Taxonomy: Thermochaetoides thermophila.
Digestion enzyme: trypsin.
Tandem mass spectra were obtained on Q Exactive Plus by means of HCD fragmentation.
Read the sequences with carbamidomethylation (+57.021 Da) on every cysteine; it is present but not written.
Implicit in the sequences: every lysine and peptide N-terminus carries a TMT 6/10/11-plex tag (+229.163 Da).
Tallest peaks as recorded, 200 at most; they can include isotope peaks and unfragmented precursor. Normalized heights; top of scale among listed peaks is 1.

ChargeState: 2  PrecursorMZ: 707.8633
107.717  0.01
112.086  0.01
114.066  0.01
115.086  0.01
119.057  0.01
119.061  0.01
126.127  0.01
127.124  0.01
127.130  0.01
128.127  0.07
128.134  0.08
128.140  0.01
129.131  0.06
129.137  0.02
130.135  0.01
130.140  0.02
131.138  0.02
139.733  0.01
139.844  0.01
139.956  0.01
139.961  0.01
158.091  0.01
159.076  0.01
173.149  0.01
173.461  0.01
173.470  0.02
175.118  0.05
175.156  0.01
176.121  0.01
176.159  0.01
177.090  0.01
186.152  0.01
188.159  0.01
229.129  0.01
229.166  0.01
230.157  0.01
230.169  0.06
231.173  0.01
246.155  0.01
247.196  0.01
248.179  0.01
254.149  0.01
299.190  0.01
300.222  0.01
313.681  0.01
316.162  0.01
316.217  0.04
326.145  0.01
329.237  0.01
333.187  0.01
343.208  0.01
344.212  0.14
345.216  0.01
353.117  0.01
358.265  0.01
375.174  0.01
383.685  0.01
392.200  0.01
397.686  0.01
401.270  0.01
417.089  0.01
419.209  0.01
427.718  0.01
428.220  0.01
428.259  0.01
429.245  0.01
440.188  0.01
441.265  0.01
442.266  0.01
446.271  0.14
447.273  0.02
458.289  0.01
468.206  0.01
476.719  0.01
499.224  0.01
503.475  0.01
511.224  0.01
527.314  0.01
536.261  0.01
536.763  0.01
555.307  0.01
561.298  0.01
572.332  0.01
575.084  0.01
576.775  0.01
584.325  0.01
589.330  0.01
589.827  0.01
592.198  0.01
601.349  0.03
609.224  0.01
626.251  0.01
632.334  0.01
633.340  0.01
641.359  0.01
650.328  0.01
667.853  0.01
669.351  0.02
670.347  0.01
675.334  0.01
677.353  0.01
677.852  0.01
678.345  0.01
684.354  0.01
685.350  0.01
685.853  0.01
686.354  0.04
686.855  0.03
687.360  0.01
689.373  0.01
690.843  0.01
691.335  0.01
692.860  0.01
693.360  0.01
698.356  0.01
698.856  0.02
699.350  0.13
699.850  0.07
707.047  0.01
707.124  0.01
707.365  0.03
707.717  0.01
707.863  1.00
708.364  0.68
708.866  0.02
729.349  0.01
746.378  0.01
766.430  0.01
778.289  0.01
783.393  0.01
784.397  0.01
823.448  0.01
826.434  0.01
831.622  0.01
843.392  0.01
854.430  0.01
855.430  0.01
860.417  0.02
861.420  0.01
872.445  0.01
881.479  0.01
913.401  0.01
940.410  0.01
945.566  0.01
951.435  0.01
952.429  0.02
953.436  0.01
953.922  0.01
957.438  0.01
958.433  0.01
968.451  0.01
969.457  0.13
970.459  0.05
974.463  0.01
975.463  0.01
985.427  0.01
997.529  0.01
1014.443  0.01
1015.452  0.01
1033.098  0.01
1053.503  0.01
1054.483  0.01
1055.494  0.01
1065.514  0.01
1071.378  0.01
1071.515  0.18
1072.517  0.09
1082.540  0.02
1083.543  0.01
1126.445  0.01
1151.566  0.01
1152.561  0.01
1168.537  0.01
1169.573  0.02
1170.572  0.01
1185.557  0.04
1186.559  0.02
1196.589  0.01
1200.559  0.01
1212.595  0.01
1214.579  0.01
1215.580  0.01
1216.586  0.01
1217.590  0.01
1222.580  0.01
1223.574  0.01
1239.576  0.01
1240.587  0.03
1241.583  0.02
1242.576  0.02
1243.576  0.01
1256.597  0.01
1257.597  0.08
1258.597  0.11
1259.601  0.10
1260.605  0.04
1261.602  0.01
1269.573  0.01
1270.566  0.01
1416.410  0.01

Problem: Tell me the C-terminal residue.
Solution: R, that is, arginine.

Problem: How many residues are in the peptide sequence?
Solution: A total of 11 residues.

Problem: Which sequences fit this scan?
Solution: NPNNNADISAR
Conf.: very high

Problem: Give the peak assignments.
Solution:
175.12  y1
246.16  y2
333.19  y3
446.27  y4
561.30  y5
632.33  y6
746.38  y7
860.42  y8
974.46  y9
1071.52  y10
536.26  y10(2+)
344.21  b1
441.27  b2
555.31  b3
669.35  b4
783.39  b5
854.43  b6
969.46  b7
1082.54  b8
1169.57  b9
158.09  y1-NH3
229.13  y2-NH3
316.16  y3-NH3
428.26  y4-H2O
429.25  y4-NH3
729.35  y7-NH3
843.39  y8-NH3
957.44  y9-NH3
1053.50  y10-H2O
1054.48  y10-NH3
952.43  b7-NH3
1065.51  b8-NH3
1151.57  b9-H2O
1223.57  b10-NH3
316.22  a1
527.31  a3
641.36  a4
826.43  a6
698.86  precursor-H2O(2+)
699.35  precursor-NH3(2+)
707.86  precursor(2+)
159.08  int(SA)
326.15  int(PNN)
440.19  int(PNNN)
511.22  int(PNNNA)
626.25  int(PNNNAD)
112.09  R-NH3 immonium
230.17  tag ion
126.13  reporter ion
127.12  reporter ion
127.13  reporter ion
128.13  reporter ion
128.13  reporter ion
128.14  reporter ion
129.13  reporter ion
129.14  reporter ion
130.14  reporter ion
130.14  reporter ion
131.14  reporter ion
176.12  y1 M+1
231.17  tag ion M+1
345.22  b1 M+1
442.27  b2 M+1
447.27  y4 M+1
536.76  y10(2+) M+1
633.34  y6 M+1
699.85  precursor-NH3(2+) M+1
708.36  precursor(2+) M+1
708.87  precursor(2+) M+2
784.40  b5 M+1
855.43  b6 M+1
861.42  y8 M+1
953.44  b7-NH3 M+1
958.43  y9-NH3 M+1
970.46  b7 M+1
975.46  y9 M+1
1055.49  y10-NH3 M+1
1072.52  y10 M+1
1083.54  b8 M+1
1152.56  b9-H2O M+1
1170.57  b9 M+1

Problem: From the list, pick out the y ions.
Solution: y1, y2, y3, y4, y5, y6, y7, y8, y9 and y10.